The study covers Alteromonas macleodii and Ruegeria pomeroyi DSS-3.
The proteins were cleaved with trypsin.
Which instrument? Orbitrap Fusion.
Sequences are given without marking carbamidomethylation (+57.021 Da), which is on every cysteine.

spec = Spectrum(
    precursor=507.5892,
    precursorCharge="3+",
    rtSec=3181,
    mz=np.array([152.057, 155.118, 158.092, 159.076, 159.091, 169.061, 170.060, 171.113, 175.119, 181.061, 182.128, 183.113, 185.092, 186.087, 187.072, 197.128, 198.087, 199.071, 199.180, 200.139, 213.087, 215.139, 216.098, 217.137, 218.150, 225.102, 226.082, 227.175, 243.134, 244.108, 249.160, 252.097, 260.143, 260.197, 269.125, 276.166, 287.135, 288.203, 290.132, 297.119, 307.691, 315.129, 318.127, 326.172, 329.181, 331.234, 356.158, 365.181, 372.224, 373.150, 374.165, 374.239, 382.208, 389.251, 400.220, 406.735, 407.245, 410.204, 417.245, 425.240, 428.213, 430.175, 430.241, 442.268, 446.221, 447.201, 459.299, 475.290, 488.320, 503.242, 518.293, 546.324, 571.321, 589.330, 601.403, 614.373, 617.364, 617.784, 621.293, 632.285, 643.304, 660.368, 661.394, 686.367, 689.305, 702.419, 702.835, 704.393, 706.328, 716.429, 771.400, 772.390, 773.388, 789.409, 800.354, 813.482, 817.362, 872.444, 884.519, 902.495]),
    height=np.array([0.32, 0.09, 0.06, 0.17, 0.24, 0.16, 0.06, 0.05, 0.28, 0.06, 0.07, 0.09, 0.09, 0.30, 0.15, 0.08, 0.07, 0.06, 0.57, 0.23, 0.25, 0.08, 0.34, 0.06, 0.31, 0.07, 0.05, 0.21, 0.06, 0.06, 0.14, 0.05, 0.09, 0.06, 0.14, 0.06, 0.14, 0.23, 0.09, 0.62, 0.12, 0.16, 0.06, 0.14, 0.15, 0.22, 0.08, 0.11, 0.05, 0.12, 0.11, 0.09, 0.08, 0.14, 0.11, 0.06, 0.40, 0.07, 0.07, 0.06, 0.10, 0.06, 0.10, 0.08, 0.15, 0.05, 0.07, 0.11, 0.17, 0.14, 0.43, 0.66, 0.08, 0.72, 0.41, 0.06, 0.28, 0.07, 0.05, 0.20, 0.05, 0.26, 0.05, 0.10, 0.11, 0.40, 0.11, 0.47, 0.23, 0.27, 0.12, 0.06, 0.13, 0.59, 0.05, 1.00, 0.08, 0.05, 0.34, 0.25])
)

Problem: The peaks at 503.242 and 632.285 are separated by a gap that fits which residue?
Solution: That is a gap of 129.043, so it matches glutamate (E) (residue mass 129.043).

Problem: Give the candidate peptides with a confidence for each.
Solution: KMWGEGQSASQIAK
Reliability: near certain

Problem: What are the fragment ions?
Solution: 546.324 = y5; 704.393 = y7; 218.150 = y2; 617.364 = y6; 159.091 = W immonium; 331.234 = y3; 632.285 = b5; 446.221 = b3; 503.242 = b4; 689.305 = b6; 428.213 = b3-H2O; 260.143 = b2; 817.362 = b7; 442.268 = y4-NH3; 643.304 = b12-H2O++; 872.444 = y9-NH3
Further peaks fit a co-eluting peptide: KAPDLVLTR, 2+, precursor 506.81. Ions: 175.119 = y1; 200.139 = b2; 276.166 = y2; 389.251 = y3; 488.320 = y4; 601.403 = y5; 716.429 = y6; 813.482 = y7; 884.519 = y8